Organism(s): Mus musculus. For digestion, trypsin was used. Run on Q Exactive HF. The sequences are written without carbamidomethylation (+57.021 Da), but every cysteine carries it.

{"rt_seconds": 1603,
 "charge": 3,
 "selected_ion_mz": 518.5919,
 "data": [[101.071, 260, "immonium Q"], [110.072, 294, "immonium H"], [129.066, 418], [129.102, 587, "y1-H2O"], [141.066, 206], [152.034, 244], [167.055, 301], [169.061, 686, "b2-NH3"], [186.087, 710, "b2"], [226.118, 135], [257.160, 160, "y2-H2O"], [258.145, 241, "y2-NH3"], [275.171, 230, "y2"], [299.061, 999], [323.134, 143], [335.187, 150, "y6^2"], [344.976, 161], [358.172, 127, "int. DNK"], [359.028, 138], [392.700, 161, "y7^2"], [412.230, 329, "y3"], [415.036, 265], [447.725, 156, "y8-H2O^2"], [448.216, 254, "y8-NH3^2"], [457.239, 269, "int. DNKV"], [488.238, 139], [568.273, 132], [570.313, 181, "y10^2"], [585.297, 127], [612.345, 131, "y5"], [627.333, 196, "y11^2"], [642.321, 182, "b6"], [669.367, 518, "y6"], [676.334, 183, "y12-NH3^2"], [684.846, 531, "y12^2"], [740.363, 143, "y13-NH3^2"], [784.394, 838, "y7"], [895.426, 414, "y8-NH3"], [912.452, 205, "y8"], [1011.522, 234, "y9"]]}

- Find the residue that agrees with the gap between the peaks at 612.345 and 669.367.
  Measured gap 57.022 versus residue mass 57.021: a match to glycine (G).

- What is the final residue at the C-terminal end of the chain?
  Lysine, K.

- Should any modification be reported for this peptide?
  Affirmative: deamidation on N8.

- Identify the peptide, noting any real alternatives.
  GQDNKVQN[Deamidated]GSLHQK
Match probability: 99%

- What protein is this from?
  YTH domain-containing family protein 1 (Ythdf1, P59326), residues 13 to 26.